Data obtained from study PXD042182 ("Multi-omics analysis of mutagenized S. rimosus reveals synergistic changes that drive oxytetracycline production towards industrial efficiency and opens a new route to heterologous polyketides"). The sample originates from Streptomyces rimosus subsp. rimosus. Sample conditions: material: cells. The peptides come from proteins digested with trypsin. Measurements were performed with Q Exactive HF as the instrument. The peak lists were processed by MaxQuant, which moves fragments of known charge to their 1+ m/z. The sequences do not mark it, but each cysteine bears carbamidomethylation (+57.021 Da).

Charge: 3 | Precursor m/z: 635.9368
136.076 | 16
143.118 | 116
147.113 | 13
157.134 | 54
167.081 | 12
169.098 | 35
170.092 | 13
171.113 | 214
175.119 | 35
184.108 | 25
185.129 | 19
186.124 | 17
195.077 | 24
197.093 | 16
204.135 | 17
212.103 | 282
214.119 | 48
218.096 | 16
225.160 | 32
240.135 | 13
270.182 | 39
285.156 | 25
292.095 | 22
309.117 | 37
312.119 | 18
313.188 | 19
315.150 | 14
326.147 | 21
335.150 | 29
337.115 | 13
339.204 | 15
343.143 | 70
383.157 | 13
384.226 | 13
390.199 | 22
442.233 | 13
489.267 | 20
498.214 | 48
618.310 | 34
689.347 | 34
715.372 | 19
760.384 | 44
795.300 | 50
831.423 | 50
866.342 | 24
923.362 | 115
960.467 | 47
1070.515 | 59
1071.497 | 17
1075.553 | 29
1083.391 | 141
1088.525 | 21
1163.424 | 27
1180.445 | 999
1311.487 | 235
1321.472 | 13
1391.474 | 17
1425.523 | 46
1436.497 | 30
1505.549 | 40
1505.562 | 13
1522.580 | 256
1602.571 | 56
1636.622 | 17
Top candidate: VAVNPNMPCGACHYCR
Assignment confidence: very high
Lower-ranked matches: none
Modifications: only the fixed ones
Molecular formula: C77H120N26O23S4
Mass error: -0.9 ppm
Matched intensity: 76%
Bonds covered: 13 of 15
Protein: 2-deoxy-scyllo-inosamine dehydrogenase (tdh, A0ABY3Z938)
Residues: 81-96
Observed mass: 1904.789 Da
Labelled peaks: 136.076 [imm Y] | 143.118 [a2] | 171.113 [b2] | 175.119 [y1] | 184.108 [int. NP-CO] | 186.124 [int. VN-CO] | 212.103 [int. NP] | 214.119 [int. VN] | 270.182 [b3] | 285.156 [int. AVN] | 326.147 [int. NPN] | 335.150 [y2] | 343.143 [int. PNM] | 384.226 [b4] | 498.214 [y3] | 795.300 [y5] | 866.342 [y6] | 923.362 [y7] | 1083.391 [y8] | 1163.424 [y9-NH3] | 1180.445 [y9] | 1311.487 [y10] | 1425.523 [y11] | 1505.549 [y12-NH3] | 1522.580 [y12] | 1636.622 [y13]